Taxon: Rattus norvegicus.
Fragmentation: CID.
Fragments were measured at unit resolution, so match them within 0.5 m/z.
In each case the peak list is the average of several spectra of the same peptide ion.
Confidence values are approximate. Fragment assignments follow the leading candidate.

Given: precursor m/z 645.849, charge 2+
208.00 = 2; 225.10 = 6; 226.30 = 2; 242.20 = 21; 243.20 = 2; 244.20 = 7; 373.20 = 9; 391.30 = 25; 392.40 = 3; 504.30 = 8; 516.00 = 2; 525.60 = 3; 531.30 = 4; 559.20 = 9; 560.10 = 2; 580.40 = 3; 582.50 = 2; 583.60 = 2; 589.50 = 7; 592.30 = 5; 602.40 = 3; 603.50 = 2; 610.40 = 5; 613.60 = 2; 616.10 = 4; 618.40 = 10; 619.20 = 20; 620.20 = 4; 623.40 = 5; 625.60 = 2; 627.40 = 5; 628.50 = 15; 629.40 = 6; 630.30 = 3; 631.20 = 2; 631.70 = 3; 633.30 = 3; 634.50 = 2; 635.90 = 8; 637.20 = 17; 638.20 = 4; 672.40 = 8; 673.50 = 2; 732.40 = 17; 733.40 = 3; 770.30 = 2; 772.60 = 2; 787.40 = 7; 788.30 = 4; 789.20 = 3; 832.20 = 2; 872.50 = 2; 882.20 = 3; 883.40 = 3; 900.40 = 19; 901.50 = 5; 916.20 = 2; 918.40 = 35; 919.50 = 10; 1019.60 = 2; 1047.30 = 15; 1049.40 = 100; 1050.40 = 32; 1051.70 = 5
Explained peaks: y2 +PK = 244.20, y3 +F = 391.30, y4 +I = 504.30, y5 +D = 619.20, y6 +I = 732.40, y7 +W = 918.40, y8 +M = 1049.40, b2 +LQ = 242.20, b3 +M = 373.20, b4 +W = 559.20, b5 +I = 672.40, b6 +D = 787.40, b7 +I = 900.40, b8 +F = 1047.30, b2-NH3 = 225.10, b6-NH3 = 770.30, b7-NH3 = 883.40, a4 = 531.30, y3 isotope = 392.40, b4 isotope = 560.10, y5 isotope = 620.20, b5 isotope = 673.50, y6 isotope = 733.40, b6 isotope = 788.30, y7 isotope = 919.50, y8 isotope = 1050.40
ID: LQMWIDIFPK [99%]
Formula: C63H95N13O14S
Calculated mass: 1289.6842 Da
Intensity explained: 71%
Bonds covered: 7 of 9
Residues whose order the peaks leave open: L1-Q2, P9-K10